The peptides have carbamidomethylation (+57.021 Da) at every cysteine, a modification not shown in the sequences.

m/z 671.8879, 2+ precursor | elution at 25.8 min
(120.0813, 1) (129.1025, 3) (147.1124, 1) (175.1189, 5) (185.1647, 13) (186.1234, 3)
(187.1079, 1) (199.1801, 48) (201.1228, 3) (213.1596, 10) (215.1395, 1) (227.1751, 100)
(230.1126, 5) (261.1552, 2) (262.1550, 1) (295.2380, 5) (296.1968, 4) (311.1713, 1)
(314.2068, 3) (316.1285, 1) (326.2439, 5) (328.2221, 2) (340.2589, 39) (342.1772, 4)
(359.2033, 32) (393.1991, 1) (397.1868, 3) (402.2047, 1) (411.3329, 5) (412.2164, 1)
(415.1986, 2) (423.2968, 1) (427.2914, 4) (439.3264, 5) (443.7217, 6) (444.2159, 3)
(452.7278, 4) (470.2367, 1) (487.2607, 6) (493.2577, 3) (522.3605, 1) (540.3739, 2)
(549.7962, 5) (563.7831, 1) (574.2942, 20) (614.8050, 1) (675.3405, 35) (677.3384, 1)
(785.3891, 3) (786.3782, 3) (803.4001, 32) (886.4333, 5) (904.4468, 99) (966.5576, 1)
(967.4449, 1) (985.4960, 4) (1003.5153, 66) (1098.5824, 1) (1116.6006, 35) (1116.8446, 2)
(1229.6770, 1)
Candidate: LLIVTQTSQPSR [confident]
Modifications: none
Precursor mass error: -0.3 ppm
Explained intensity: 94%
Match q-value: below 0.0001
Order not shown by the fragments: P10-S11
Fragment ions:
b2 227.1751
y8 904.4468
y9 1003.5153
a2 199.1801
b3 340.2589
y10 1116.6006
y6 675.3405
y7 803.4001
y3 359.2033
y5 574.2942
internal IV-CO 185.1647
internal IV 213.1596
y8-H2O++ 443.7217
y4 487.2607
y10-H2O++ 549.7962
y8-H2O 886.4333
b4 439.3264
a4 411.3329
y1 175.1189
internal LIV 326.2439
internal TQ 230.1126
y8++ 452.7278
y3-NH3 342.1772
y9-H2O 985.4960
internal IVT-H2O 296.1968
internal LIVT 427.2914
y7-NH3 786.3782
y9-H2O++ 493.2577
internal VT 201.1228
internal IVT 314.2068
y7-H2O 785.3891
y8-NH3++ 444.2159
b5 540.3739
y10-H2O 1098.5824
y11 1229.6770
b9-H2O 966.5576
y7-H2O++ 393.1991
y4-NH3 470.2367
b5-H2O 522.3605
y7++ 402.2047

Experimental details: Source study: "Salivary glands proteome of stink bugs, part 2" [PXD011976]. The sample was obtained from Nezara viridula. Salivary gland proteomes of two phytophagous stink bugs, the invasive brown marmorated stink bug and the native southern green stink bug, were characterised by LC-MS/MS to compare salivary protein functions relevant to plant-insect interactions. This part of the dataset holds the southern green stink bug sample. Sample details: material: salivary glands; sex and stage: mature female; extract: soluble protein extract, trypsin digest. The protease here was trypsin. Note that the instrument was Q Exactive Plus.